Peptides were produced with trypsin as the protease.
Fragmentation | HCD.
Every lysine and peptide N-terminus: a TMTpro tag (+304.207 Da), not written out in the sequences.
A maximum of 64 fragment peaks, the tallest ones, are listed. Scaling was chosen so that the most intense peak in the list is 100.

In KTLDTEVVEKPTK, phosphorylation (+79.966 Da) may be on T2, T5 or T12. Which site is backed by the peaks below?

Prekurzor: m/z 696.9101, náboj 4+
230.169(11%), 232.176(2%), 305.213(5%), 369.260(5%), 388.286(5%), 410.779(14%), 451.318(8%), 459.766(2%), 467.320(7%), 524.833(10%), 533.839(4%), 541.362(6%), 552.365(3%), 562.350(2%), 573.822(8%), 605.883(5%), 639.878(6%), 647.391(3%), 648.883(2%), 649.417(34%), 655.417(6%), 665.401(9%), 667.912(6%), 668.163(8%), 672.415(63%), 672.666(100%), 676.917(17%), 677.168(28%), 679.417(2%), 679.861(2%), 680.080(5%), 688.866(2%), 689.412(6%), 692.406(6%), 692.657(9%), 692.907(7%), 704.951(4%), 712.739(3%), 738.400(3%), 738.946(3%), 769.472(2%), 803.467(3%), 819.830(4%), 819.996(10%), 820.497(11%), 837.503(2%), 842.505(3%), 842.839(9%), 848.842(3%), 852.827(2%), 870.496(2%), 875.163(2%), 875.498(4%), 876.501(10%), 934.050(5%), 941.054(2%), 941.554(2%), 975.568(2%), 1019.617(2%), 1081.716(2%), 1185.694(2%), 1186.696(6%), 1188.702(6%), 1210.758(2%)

It is on T2, making the peptide KT(+79.97)LDTEVVEKPTK. b_4^2+ at 573.822, y_9^2+ at 819.996 and y_11^2+ at 934.050 can be matched with the modification on T2, but not with it on T5. When tested against b_4^2+ at 573.822, y_3 at 649.417 and y_9^2+ at 819.996, the placement at T2 holds and the placement at T12 does not.

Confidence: 99%
Annotation:
305.213,whole tag
369.260,b_1^2+
410.779,b_2-H3PO4^2+
451.318,y_1
459.766,b_2^2+
467.320,b_3-H3PO4^2+
524.833,b_4-H3PO4^2+
541.362,y_4^2+
552.365,y_2
562.350,int. EK
573.822,b_4^2+
605.883,y_5^2+
639.878,b_6-H3PO4^2+
649.417,y_3
655.417,y_6^2+
672.415,parent-H3PO4^4+
672.666,parent-H3PO4^4+ iso1
679.861,b_6-H2O^2+
688.866,b_6^2+
689.412,b_7-H3PO4^2+
692.406,parent-H2O^4+
692.657,parent-NH3^4+
692.907,parent-NH3^4+ iso1
704.951,y_7^2+
712.739,b_10^3+
738.400,b_7^2+
738.946,b_8-H3PO4^2+
769.472,y_8^2+
803.467,b_9-H3PO4^2+
819.996,y_9^2+
820.497,y_9^2+ iso1
934.050,y_11^2+
975.568,y_12-H3PO4^2+
1019.617,b_10-H3PO4^2+
1081.716,y_4
1210.758,y_5